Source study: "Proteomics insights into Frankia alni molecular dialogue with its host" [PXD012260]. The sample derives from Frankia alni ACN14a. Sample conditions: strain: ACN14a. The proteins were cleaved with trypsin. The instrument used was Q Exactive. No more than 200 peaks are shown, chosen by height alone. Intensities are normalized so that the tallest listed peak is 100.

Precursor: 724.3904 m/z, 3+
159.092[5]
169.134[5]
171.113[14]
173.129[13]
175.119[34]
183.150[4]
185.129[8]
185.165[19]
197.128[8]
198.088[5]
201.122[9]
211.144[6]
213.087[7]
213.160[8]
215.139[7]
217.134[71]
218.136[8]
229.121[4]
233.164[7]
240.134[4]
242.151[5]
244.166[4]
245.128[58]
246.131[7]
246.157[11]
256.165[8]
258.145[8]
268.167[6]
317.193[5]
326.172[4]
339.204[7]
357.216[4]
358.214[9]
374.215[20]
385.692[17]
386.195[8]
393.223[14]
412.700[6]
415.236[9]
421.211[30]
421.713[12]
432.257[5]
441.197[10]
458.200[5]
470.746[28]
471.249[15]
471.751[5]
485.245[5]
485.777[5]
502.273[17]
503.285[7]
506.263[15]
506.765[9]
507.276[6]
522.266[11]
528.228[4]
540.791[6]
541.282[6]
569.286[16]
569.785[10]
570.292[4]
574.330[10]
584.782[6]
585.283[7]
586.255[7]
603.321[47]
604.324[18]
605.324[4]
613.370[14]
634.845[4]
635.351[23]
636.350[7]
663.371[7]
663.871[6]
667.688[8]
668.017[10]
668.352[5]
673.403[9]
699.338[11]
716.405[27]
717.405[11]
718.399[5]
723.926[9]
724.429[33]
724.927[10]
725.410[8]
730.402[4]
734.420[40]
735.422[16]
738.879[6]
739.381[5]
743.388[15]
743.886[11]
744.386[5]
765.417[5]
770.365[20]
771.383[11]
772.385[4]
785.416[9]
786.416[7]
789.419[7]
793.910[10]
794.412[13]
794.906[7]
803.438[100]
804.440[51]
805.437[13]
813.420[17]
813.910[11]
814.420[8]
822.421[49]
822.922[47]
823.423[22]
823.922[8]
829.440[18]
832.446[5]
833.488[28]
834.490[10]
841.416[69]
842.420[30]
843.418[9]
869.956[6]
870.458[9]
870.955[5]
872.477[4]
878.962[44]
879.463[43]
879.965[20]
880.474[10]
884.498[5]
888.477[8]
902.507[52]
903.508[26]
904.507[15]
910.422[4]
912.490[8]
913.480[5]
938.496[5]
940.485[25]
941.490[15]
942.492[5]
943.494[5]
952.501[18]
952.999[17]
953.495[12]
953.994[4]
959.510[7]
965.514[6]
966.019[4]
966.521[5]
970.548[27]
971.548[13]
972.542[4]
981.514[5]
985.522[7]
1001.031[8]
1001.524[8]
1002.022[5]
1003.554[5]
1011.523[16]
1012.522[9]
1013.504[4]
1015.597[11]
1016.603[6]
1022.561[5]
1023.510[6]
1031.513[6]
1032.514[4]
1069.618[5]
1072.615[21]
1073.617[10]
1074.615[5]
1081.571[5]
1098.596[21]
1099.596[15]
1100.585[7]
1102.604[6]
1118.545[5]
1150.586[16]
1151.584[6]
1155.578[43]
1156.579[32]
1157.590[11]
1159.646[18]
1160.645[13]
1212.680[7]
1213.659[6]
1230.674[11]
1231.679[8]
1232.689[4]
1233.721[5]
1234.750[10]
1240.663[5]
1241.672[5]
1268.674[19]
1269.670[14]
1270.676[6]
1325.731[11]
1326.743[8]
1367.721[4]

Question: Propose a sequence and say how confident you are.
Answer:
1. GIPFLGTC(cam)GGLQHVVLEFAR - 0.90

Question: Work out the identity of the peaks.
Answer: y_15 2+ (822.42), y_15 2+ 13C (822.92), y_16 2+ (878.96), y_16 2+ 13C (879.46), y_6 (734.42), y_1 (175.12), y_7 (833.49), y_6-H2O (716.41), y_8 (970.55), y_5 (635.35), y_15 2+ 13C2 (823.42), y_16 2+ 13C2 (879.97), y_17 2+ (952.50), y_17 2+ 13C (953.00), y_15-H2O 2+ (813.42), y_6 13C (735.42), y_13 2+ (743.39), y_3 (393.22), b_2 (171.11), y_8 13C (971.55), y_14 2+ 13C (794.41), y_17 2+ 13C2 (953.50), y_4 (522.27), y_6-H2O 13C (717.41), y_2 (246.16), y_12 (1325.73), y_13 2+ 13C (743.89), y_15-NH3 2+ (813.91), y_7 13C (834.49), y_16 2+ 13C3 (880.47), y_14 2+ (793.91), y_18 3+ 13C (668.02), int IPF (358.21), b_4 (415.24), y_16-NH3 2+ (870.46), y_12 13C (1326.74), y_15 2+ 13C3 (823.92), y_18 3+ (667.69), y_18 2+ (1001.03), y_12 2+ (663.37), y_5 13C (636.35), y_16-H2O 2+ (869.96), b_3 (268.17), y_12 2+ 13C (663.87), y_18 3+ 13C2 (668.35), y_13 2+ 13C2 (744.39), y_16-NH3 2+ 13C (870.96), y_8 2+ (485.78), y_9-NH3 (1081.57), y_17 2+ 13C3 (953.99)
Likely interfering peptide: DRADQLAAVASGLVSLTQGAAR, 3+, precursor 724.06. Ions: y_3 (317.19), y_4 (374.22), b_4 (458.20), y_5 (502.27), b_5 (586.26), y_6 (603.32), b_6 (699.34), y_8 (803.44), b_8 (841.42), y_9 (902.51), b_9 (940.49), b_10 (1011.52), y_10 (1015.60), y_11 (1072.62), b_12 (1155.58), y_12 (1159.65), y_13 (1230.67), b_14 (1367.72)